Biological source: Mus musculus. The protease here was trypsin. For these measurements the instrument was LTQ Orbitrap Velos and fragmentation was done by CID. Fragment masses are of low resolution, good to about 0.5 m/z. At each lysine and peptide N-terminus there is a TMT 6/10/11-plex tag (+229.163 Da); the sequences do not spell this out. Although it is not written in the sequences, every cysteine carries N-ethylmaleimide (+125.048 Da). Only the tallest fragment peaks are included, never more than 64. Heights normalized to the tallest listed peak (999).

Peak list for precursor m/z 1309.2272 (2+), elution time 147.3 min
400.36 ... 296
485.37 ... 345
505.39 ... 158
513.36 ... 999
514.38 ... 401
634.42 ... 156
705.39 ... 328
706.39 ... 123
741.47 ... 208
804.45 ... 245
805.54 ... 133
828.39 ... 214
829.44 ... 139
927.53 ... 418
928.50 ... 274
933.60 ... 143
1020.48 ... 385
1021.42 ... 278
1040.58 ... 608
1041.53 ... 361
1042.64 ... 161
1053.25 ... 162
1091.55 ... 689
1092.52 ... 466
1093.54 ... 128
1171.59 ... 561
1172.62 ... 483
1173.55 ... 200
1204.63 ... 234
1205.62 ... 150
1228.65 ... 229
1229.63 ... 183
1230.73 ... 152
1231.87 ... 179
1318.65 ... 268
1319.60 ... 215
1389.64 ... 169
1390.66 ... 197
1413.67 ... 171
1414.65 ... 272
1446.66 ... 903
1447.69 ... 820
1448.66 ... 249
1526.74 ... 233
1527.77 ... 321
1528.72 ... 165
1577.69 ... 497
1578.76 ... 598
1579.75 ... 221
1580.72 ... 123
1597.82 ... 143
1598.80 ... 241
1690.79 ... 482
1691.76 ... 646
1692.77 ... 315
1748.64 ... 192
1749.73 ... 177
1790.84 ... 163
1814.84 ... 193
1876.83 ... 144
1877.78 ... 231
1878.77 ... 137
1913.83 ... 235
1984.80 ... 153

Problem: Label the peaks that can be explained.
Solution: 505.39 (y2), 634.42 (y3), 705.39 (y4), 804.45 (y5), 933.60 (y6), 1020.48 (y7), 1091.55 (y8), 1204.63 (y9), 1318.65 (y10), 1389.64 (y11), 1446.66 (y12), 1577.69 (y13), 1690.79 (y14), 1876.83 (y16), 1053.25 (y18(2+)), 400.36 (b2), 513.36 (b3), 741.47 (b5), 828.39 (b6), 927.53 (b7), 1040.58 (b8), 1171.59 (b9), 1228.65 (b10), 1413.67 (b12), 1526.74 (b13), 1597.82 (b14), 485.37 (a3), 514.38 (b3 13C), 706.39 (y4 13C), 805.54 (y5 13C), 829.44 (b6 13C), 928.50 (b7 13C), 1021.42 (y7 13C), 1041.53 (b8 13C), 1092.52 (y8 13C), 1172.62 (b9 13C), 1205.62 (y9 13C), 1229.63 (b10 13C), 1319.60 (y10 13C), 1447.69 (y12 13C), 1578.76 (y13 13C)

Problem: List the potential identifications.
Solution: LGIPMSVLMGANIASEVAEEK (0.99)

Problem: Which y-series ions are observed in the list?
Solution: y2, y3, y4, y5, y6, y7, y8, y9, y10, y11, y12, y13, y14, y16 and y18.

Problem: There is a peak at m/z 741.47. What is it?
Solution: At m/z 741.47 the ion is b5, which denotes the first 5 residues (LGIPM), charge 1+.

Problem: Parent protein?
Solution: Glycerol-3-phosphate dehydrogenase [NAD(+)], cytoplasmic (Gpd1, P13707), residues 140 to 160.

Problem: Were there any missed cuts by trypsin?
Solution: No site was missed.